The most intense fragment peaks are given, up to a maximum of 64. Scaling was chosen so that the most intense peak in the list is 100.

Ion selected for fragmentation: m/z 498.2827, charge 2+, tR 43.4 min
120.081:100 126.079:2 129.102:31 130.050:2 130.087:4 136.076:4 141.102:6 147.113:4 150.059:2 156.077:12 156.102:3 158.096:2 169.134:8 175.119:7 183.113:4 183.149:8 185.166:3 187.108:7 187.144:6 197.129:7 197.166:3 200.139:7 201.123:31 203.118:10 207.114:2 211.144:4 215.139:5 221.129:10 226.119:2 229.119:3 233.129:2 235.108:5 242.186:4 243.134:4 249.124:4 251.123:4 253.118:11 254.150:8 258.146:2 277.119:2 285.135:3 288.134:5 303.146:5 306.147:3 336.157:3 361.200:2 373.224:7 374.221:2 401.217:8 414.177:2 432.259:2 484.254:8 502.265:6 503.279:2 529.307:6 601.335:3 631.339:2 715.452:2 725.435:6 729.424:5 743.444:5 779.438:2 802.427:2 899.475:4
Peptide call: KLPVGFTFS (long shot, 30%); another sequence or form (likely, 70%)
Ion assignments:
120.081 100 immonium F
126.079 2 unknown
129.102 31 unknown
130.050 2 unknown
130.087 4 unknown
136.076 4 unknown
141.102 6 unknown
147.113 4 unknown
150.059 2 unknown
156.077 12 unknown
156.102 3 unknown
158.096 2 unknown
169.134 8 unknown
175.119 7 unknown
183.113 4 unknown
183.149 8 unknown
185.166 3 unknown
187.108 7 unknown
187.144 6 unknown
197.129 7 unknown
197.166 3 unknown
200.139 7 unknown
201.123 31 unknown
203.118 10 unknown
207.114 2 unknown
211.144 4 b4-NH3++
215.139 5 unknown
221.129 10 unknown
226.119 2 unknown
229.119 3 unknown
233.129 2 unknown
235.108 5 y2-H2O
242.186 4 b2
243.134 4 unknown
249.124 4 unknown
251.123 4 unknown
253.118 11 y2
254.150 8 int PVG
258.146 2 unknown
277.119 2 unknown
285.135 3 unknown
288.134 5 int GFT-H2O
303.146 5 unknown
306.147 3 int GFT
336.157 3 y3-H2O
361.200 2 unknown
373.224 7 unknown
374.221 2 unknown
401.217 8 int PVGF
414.177 2 unknown
432.259 2 unknown
484.254 8 unknown
502.265 6 int PVGFT
503.279 2 unknown
529.307 6 unknown
601.335 3 unknown
631.339 2 unknown
715.452 2 a7
725.435 6 b7-H2O
729.424 5 unknown
743.444 5 b7
779.438 2 unknown
802.427 2 unknown
899.475 4 unknown

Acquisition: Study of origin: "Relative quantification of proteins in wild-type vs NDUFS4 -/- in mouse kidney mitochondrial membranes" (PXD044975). The analysed material came from Mus musculus. The study examines how loss of complex I subunit NDUFS4, in a mouse model of Leigh syndrome, affects complex I structure, assembly and function. This dataset gives label-free relative quantification of proteins in kidney mitochondrial membranes from wild-type and ndufs4 knockout littermates, with repeated injections of one sample per genotype. The sample: material: kidney mitochondrial membranes; genotype: wild type; health: healthy; time: age 4-5 weeks. The digestion used trypsin. Spectra were acquired by HCD fragmentation; the instrument was Q Exactive HF.